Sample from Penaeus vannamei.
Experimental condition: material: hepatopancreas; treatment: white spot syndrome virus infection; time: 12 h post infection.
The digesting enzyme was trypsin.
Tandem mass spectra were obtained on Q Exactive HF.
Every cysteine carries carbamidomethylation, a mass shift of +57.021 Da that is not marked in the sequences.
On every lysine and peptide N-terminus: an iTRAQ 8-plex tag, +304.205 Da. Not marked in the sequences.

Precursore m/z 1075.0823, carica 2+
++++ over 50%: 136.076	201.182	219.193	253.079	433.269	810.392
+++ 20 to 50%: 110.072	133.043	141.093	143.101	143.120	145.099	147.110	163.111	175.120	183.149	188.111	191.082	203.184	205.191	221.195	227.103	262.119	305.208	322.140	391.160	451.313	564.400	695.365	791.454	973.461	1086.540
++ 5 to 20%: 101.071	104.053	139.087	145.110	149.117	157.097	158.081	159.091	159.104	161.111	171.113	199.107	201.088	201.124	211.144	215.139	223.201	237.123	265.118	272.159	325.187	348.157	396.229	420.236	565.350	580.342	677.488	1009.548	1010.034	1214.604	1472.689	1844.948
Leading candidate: QFDDYLQEELKI 0.99
Modifications: only the fixed ones; Theoretical neutral mass: 2148.1564 Da; Precursor mass error: -3.0 ppm; Bond coverage: 10 of 11; Species: Penaeus vannamei; Termini: one end was not made by the enzyme
Ion assignments: 101.071 [immonium Q]; 136.076 [immonium Y]; 433.269 [b1]; 564.400 [y2]; 580.342 [b2]; 677.488 [y3]; 695.365 [b3]; 810.392 [b4]; 973.461 [b5]; 1009.548 [b11^2]; 1086.540 [b6]; 1214.604 [b7]; 1472.689 [b9]